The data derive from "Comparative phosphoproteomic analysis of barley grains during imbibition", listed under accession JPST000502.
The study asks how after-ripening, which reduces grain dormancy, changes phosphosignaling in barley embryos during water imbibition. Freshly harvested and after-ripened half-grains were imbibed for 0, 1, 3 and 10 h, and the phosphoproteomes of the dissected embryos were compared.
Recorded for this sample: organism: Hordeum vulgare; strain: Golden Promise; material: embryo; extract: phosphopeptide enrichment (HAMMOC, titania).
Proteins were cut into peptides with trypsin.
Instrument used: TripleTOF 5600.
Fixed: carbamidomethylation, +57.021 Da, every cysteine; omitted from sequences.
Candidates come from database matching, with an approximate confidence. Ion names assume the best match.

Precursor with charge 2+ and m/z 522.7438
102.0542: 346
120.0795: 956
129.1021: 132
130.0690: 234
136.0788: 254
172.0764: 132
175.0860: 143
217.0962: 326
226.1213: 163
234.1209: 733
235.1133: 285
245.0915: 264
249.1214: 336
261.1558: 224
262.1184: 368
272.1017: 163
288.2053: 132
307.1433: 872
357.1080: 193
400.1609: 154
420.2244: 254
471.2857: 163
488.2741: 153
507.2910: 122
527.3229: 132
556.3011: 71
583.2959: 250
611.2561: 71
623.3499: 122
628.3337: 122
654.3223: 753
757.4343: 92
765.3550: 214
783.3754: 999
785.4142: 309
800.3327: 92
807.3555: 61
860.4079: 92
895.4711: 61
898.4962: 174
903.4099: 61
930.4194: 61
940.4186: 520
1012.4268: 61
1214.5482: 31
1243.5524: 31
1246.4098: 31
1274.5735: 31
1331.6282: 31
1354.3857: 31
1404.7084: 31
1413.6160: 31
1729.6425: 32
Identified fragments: y2 +CK at 307.1433, y3 +I at 420.2244, y4 +Y at 583.2959, y5 +A at 654.3223, y6 +E at 783.3754, b2 +NF at 262.1184, y1-H2O at 129.1021, y6-H2O at 765.3550, b2-NH3 at 245.0915, a2 at 234.1209, immonium E at 102.0542, immonium F at 120.0795
Interpretation: NFEAYICK (confidence 0.99)
Calculated monoisotopic mass: 1043.4746 Da
Mass error: -1.5 ppm
Matched intensity: 53%
Residues whose order the peaks leave open: N1-F2, C7-K8